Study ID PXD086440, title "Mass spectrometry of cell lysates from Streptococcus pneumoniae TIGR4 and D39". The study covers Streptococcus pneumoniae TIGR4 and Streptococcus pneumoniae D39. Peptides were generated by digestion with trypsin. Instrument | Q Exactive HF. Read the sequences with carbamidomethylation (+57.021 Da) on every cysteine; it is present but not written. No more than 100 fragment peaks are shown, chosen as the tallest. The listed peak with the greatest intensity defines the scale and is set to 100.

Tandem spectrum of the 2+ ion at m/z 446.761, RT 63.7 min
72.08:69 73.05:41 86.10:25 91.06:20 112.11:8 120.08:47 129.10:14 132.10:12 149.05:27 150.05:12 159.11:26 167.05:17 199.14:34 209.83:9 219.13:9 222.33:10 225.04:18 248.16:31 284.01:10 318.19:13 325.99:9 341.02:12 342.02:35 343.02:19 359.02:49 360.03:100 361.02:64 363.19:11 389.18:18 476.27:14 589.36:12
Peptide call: VGFLLDTK (medium, 80%)
Observed mass: 891.507 Da
Annotated peaks: imm(V) at 72.08, imm(L/I) at 86.10, imm(F) at 120.08, a2 at 129.10, y2 at 248.16, y3 at 363.19, y4 at 476.27, y5 at 589.36